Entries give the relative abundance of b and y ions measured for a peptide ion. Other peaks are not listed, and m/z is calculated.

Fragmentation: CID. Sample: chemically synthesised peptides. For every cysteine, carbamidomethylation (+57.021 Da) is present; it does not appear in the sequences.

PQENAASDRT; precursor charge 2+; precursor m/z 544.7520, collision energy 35
1) 226.119: 34% b2
2) 276.167: 26% y2
3) 355.161: 23% b3
4) 391.194: 7% y3
5) 432.196: 1% y8++
6) 469.204: 8% b4
7) 478.226: 31% y4
8) 485.223: 27% b9++
9) 496.226: 14% y9++
10) 549.263: 6% y5
11) 611.278: 4% b6
12) 620.300: 18% y6
13) 698.310: 3% b7
14) 734.343: 50% y7
15) 813.337: 21% b8
16) 863.385: 100% y8
17) 991.444: 7% y9

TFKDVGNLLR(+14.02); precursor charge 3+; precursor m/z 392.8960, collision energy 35
1) 189.135: 8% y1
2) 208.155: 6% y3++
3) 249.123: 14% b2
4) 265.176: 9% y4++
5) 293.687: 3% y5++
6) 296.160: 2% b5++
7) 302.219: 57% y2
8) 324.671: 8% b6++
9) 343.221: 3% y6++
10) 377.218: 1% b3
11) 381.693: 39% b7++
12) 415.303: 33% y3
13) 438.235: 15% b8++
14) 464.782: 100% y8++
15) 492.245: 2% b4
16) 529.346: 13% y4
17) 538.317: 21% y9++
18) 586.367: 3% y5
19) 591.314: 4% b5
20) 648.335: 8% b6
21) 762.378: 10% b7

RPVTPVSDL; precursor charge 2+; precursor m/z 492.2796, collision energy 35
1) 247.129: 26% y2
2) 254.161: 9% b2
3) 276.169: 4% b5++
4) 325.703: 8% b6++
5) 334.161: 32% y3
6) 353.230: 14% b3
7) 369.219: 8% b7++
8) 426.732: 97% b8++
9) 454.277: 56% b4
10) 530.282: 45% y5
11) 631.330: 10% y6
12) 650.398: 100% b6
13) 730.398: 2% y7
14) 737.430: 48% b7
15) 852.457: 50% b8

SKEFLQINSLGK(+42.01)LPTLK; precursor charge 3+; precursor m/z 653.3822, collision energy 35
1) 216.134: 2% b2
2) 361.245: 2% y3
3) 367.198: 1% b6++
4) 371.247: 3% y6++
5) 399.758: 9% y7++
6) 423.740: 3% b7++
7) 456.300: 6% y8++
8) 458.297: 41% y4
9) 480.761: 3% b8++
10) 492.245: 4% b4
11) 499.816: 4% y9++
12) 524.277: 12% b9++
13) 556.837: 9% y10++
14) 571.381: 34% y5
15) 580.819: 30% b10++
16) 605.329: 12% b5
17) 609.330: 6% b11++
18) 613.379: 10% y11++
19) 677.409: 8% y12++
20) 694.383: 16% b12++
21) 733.388: 18% b6
22) 733.951: 4% y13++
23) 741.487: 18% y6
24) 750.925: 23% b13++
25) 798.508: 100% y7
26) 799.451: 25% b14++
27) 807.485: 1% y14++
28) 846.472: 14% b7
29) 849.975: 3% b15++
30) 872.006: 2% y15++
31) 906.517: 8% b16++
32) 911.592: 10% y8
33) 960.515: 5% b8
34) 998.624: 7% y9
35) 1047.547: 7% b9
36) 1112.667: 4% y10
37) 1160.631: 5% b10
38) 1217.652: 1% b11

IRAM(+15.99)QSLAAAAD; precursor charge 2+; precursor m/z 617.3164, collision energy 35
1) 205.082: 12% y2
2) 276.119: 17% y3
3) 341.230: 5% b3
4) 347.156: 16% y4
5) 408.723: 2% b7++
6) 418.193: 21% y5
7) 444.242: 17% b8++
8) 479.761: 79% b9++
9) 488.265: 3% b4
10) 515.279: 100% b10++
11) 531.277: 8% y6
12) 550.798: 5% b11++
13) 560.774: 3% y11++
14) 703.356: 14% b6
15) 746.368: 2% y8
16) 816.440: 62% b7
17) 887.477: 73% b8
18) 893.403: 5% y9
19) 958.514: 60% b9
20) 1029.551: 23% b10

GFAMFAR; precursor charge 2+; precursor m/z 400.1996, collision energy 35
1) 175.119: 7% y1
2) 205.097: 43% b2
3) 246.156: 8% y2
4) 262.636: 1% y4++
5) 276.134: 39% b3
6) 298.155: 8% y5++
7) 371.689: 6% y6++
8) 393.224: 41% y3
9) 407.175: 6% b4
10) 524.265: 47% y4
11) 554.243: 6% b5
12) 595.302: 100% y5
13) 625.280: 5% b6

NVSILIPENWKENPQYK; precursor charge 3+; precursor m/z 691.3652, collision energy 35
1) 214.119: 3% b2
2) 301.151: 1% b3
3) 414.235: 1% b4
4) 527.319: 4% b5
5) 603.799: 1% y9++
6) 640.403: 4% b6
7) 649.330: 2% y5
8) 668.320: 1% y10++
9) 716.846: 26% y11++
10) 773.388: 22% y12++
11) 829.930: 40% y13++
12) 886.473: 15% y14++
13) 929.989: 100% y15++

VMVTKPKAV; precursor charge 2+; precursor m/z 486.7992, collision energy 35
1) 189.123: 5% y2
2) 231.116: 44% b2
3) 322.211: 2% y6++
4) 330.185: 8% b3
5) 371.745: 51% y7++
6) 392.741: 2% b7++
7) 414.271: 23% y4
8) 428.260: 20% b8++
9) 431.232: 6% b4
10) 437.265: 56% y8++
11) 542.366: 13% y5
12) 559.327: 3% b5
13) 643.414: 58% y6
14) 742.482: 100% y7
15) 784.475: 9% b7
16) 855.512: 2% b8
17) 873.523: 6% y8

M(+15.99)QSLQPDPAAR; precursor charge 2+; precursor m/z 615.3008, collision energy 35
1) 246.156: 1% y2
2) 276.101: 16% b2
3) 363.133: 9% b3
4) 414.246: 61% y4
5) 476.217: 13% b4
6) 477.754: 2% y9++
7) 529.273: 2% y5
8) 541.783: 2% y10++
9) 604.276: 56% b5
10) 626.326: 100% y6
11) 754.384: 36% y7
12) 816.356: 18% b7
13) 867.468: 14% y8
14) 954.500: 22% y9
15) 984.445: 1% b9
16) 1055.483: 3% b10

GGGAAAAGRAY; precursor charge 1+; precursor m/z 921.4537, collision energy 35
1) 314.146: 9% b5
2) 385.183: 19% b6
3) 409.219: 3% y3
4) 456.220: 13% b7
5) 466.241: 7% y4
6) 513.242: 4% b8
7) 537.278: 7% y5
8) 608.315: 11% y6
9) 669.343: 100% b9
10) 679.352: 9% y7
11) 740.380: 38% b10
12) 750.389: 5% y8
13) 807.411: 10% y9
14) 864.432: 3% y10